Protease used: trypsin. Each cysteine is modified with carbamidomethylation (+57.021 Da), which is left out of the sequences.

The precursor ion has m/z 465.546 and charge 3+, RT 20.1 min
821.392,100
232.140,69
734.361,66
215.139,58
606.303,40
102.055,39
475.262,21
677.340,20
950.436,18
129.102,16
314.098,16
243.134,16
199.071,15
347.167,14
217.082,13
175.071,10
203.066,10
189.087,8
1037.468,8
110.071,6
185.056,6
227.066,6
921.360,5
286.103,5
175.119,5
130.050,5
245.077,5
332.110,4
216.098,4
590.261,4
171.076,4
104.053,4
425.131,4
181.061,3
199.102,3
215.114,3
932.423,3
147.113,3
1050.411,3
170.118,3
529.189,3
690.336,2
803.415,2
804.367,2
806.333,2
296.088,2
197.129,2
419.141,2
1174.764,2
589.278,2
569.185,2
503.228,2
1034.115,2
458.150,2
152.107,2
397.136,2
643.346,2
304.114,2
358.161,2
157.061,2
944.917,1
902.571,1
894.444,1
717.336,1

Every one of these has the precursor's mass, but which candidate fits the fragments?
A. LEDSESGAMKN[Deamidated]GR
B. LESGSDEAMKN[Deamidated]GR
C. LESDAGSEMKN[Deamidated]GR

LEDSESGAMKN[Deamidated]GR (A). Matched b and y ions: 12 for A, 7 for B and 7 for C.

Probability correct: 0.99
Ions assigned:
m/z 175.119: y1
m/z 232.140: y2
m/z 347.167: y3
m/z 475.262: y4
m/z 606.303: y5
m/z 677.340: y6
m/z 734.361: y7
m/z 821.392: y8
m/z 950.436: y9
m/z 1037.468: y10
m/z 243.134: b2
m/z 358.161: b3
m/z 215.114: y2-NH3
m/z 589.278: y5-NH3
m/z 717.336: y7-NH3
m/z 804.367: y8-NH3
m/z 932.423: y9-H2O
m/z 215.139: a2
m/z 175.071: int. DS-CO
m/z 185.056: int. DS-H2O
m/z 189.087: int. SE-CO
m/z 199.071: int. SE-H2O
m/z 203.066: int. DS
m/z 216.098: int. SGA
m/z 217.082: int. SE
m/z 227.066: int. ED-H2O
m/z 245.077: int. ED
m/z 286.103: int. SES-H2O
m/z 304.114: int. SES
m/z 314.098: int. EDS-H2O
m/z 332.110: int. EDS
m/z 419.141: int. DSES
m/z 102.055: imm E
m/z 104.053: imm M